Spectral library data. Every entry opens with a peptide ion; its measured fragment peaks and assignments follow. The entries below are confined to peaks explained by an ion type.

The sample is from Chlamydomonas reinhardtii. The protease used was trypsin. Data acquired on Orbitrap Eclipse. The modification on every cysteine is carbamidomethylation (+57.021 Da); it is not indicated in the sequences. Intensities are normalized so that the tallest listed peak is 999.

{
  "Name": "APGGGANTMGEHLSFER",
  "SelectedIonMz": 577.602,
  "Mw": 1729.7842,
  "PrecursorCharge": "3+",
  "peakList": [[155.081,31,"int PG"],[169.097,87,"b2"],[172.072,15,"int GGG"],[175.119,58,"y1"],[198.087,12,"int NT-18"],[212.103,18,"int PGG"],[216.098,13,"int NT"],[226.119,22,"b3"],[243.109,21,"int GAN"],[269.124,16,"int PGGG"],[283.140,20,"b4"],[304.162,16,"y2"],[312.167,12,"a5"],[340.162,23,"b5"],[394.707,81,"y6^2"],[451.230,28,"y3"],[454.204,12,"int PGGGAN"],[487.738,42,"y8^2"],[521.572,12,"y15^3"],[538.262,176,"y4"],[540.730,47,"b12^2"],[553.259,33,"y9^2"],[553.923,999,"y16^3"],[571.599,31,"p-18^3"],[597.272,15,"b13^2"],[603.782,43,"y10^2"],[651.346,129,"y5"],[651.799,14,"y11-18^2"],[652.293,16,"y11-17^2"],[660.804,70,"y11^2"],[696.322,35,"y12^2"],[724.833,52,"y13^2"],[725.335,60,"y13^2+i"],[744.836,12,"y14-17^2"],[745.337,14,"y14-17^2+i"],[753.344,114,"y14^2"],[772.849,47,"y15-18^2"],[773.346,63,"y15-17^2"],[781.854,619,"y15^2"],[788.405,85,"y6"],[830.381,56,"y16^2"],[917.447,25,"y7"],[943.394,20,"b11"],[974.469,172,"y8"],[1105.509,72,"y9"],[1206.557,36,"y10"],[1320.599,18,"y11"]]
}
How sure: 0.99

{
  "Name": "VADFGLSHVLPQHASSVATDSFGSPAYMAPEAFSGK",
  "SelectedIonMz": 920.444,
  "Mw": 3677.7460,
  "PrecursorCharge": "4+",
  "peakList": [[169.097,198,"int PA"],[204.134,72,"y2"],[291.166,143,"y3"],[298.140,86,"int APE"],[332.160,191,"int PAY"],[368.187,141,"y7^2"],[438.235,98,"y4"],[509.272,85,"y5"],[534.239,80,"int PAYMA"],[634.802,647,"y12^2"],[707.352,66,"b21^3"],[735.367,999,"y7"],[736.885,140,"b14^2"],[780.401,100,"b15^2"],[804.391,67,"b24^3"],[806.404,618,"y8"],[823.916,89,"b16^2"],[827.403,73,"b8"],[860.421,106,"b26^3"],[864.446,86,"b17-18^2"],[873.453,84,"b17^2"],[873.953,133,"b17^2+i"],[908.969,117,"b18^2"],[909.470,152,"b18^2+i"],[914.777,158,"b27^3"],[916.190,207,"p-17^4"],[916.443,346,"p-17^4+i"],[926.474,112,"b9"],[937.444,617,"y9"],[950.491,69,"b19-18^2"],[1017.007,140,"b20^2"],[1017.509,251,"b20^2+i"],[1039.555,274,"b10"],[1051.518,307,"b21-18^2"],[1060.523,300,"b21^2"],[1100.507,419,"y10"],[1125.051,101,"b22-18^2"],[1134.055,69,"b22^2"],[1134.560,116,"b22^2+i"],[1162.565,127,"b23^2"],[1163.070,289,"b23^2+i"],[1171.544,149,"y11"],[1197.079,344,"b24-18^2"],[1206.084,500,"b24^2"],[1268.597,528,"y12"],[1290.128,177,"b26^2"],[1371.664,82,"b27^2"],[1472.696,85,"b29^2"]]
}
How sure: 0.99